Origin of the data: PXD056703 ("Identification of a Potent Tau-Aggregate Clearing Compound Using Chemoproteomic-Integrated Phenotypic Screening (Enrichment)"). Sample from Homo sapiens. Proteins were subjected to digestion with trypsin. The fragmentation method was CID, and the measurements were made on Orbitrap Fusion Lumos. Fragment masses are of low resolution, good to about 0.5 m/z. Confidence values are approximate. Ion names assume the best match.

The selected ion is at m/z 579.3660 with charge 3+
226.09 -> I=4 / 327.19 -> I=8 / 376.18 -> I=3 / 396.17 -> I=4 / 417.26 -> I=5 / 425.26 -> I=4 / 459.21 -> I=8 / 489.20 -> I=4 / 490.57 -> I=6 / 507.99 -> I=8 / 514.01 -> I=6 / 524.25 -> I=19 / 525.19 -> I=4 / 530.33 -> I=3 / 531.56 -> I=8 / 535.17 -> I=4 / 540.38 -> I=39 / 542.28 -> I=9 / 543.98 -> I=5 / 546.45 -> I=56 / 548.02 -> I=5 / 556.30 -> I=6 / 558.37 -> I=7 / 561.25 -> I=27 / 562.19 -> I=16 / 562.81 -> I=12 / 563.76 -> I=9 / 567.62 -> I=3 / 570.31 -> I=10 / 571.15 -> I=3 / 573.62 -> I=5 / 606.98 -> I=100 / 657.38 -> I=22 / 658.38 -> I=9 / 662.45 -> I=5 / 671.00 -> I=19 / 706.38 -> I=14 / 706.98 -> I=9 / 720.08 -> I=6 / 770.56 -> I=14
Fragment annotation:
376.18,y1 +K(tmt)
657.38,y4 +PAL
558.37,y6++ +TK(tmt)
606.98,y7++ +P
671.00,y8++ +Q
706.38,y9++ +A
770.56,y10++ +Q
546.45,y11+++ +P
396.17,b4
524.25,b5 +Q
540.38,b8++ +PTK(tmt)
531.56,b8-H2O++
525.19,b5 isotope
658.38,y4 isotope
Sequence: VPQAQPTK(tmt)PALK(tmt), very high, 99%
Mods: a TMT 6/10/11-plex tag on K8 and a TMT 6/10/11-plex tag on K12; Molecular formula: C74[13C]8H140N18[15N]2O20; Error: -0.0 ppm; Matched intensity: 63%; Organism: Homo sapiens; Residues the ladder does not order: T7-K8, P9-L11